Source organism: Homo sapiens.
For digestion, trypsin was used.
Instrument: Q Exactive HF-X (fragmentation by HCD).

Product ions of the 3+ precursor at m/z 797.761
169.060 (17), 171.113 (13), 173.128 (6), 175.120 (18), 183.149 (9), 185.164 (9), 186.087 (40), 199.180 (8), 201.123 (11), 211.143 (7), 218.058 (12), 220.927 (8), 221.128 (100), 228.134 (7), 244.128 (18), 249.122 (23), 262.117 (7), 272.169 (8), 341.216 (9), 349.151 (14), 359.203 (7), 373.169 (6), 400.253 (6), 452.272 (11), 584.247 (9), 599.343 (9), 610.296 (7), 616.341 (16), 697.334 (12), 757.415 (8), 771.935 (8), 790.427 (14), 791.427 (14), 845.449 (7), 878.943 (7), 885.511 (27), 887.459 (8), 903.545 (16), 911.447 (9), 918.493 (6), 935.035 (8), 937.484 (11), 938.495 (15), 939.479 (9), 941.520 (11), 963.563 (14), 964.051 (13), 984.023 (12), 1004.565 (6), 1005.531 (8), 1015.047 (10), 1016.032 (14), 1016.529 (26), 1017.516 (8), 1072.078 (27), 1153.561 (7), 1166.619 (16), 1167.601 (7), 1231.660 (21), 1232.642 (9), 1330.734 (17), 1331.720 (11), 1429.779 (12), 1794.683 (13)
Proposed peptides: {"TFNCGVGAVLVVSKEQTEQILR": 0.99}
PTMs: none | Molecular formula: C104H175N29O33S | Monoisotopic mass: 2390.2628 Da | Intensity explained: 40% | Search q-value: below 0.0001 | Protein match: Trifunctional purine biosynthetic protein adenosine-3 (GART, P22102) | Position in protein: 730-751 | Observed mass: 2390.261 Da | Order not fixed by the main ion series: T1-F2, G7-V9, S13-K14, E15-L21
Ion assignments:
m/z 175.120: y1
m/z 221.128: a2
m/z 228.134: int(VGA)
m/z 249.122: b2
m/z 341.216: int(GAVL)
m/z 616.341: y10^2
m/z 771.935: y13^2
m/z 885.511: y16^2
m/z 935.035: y17^2
m/z 963.563: y18^2
m/z 1015.047: y19^2
m/z 1016.529: y8
m/z 1072.078: y20^2
m/z 1231.660: y10
m/z 1330.734: y11
m/z 1429.779: y12